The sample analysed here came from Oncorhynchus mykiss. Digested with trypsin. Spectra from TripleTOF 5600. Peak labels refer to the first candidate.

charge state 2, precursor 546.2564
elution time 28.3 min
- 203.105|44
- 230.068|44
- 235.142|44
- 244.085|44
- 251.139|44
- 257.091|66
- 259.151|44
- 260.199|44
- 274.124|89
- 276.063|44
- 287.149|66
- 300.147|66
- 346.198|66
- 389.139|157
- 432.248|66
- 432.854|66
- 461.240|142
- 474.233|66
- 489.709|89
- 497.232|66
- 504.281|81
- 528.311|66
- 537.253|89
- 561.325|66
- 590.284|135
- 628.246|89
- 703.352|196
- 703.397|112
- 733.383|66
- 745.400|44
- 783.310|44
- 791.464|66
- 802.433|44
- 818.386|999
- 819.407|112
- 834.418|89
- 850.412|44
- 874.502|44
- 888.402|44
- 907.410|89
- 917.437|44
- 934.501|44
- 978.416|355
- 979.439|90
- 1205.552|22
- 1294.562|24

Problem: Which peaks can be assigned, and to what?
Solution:
- b2, 274.124
- internal C[+57.0215]D, 276.063
- y4, 461.240
- y8(2+), 489.709
- precursor-H2O(2+), 537.253
- y5, 590.284
- y6, 703.352
- y7, 818.386
- y8, 978.416

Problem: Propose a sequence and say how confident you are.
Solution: LC[+57.0215]DLEDQAK (confidence 99%)

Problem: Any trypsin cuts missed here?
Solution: No.

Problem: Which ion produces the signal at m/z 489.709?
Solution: At m/z 489.709 the ion is y8(2+), which denotes the last 8 residues (CDLEDQAK), charge 2+.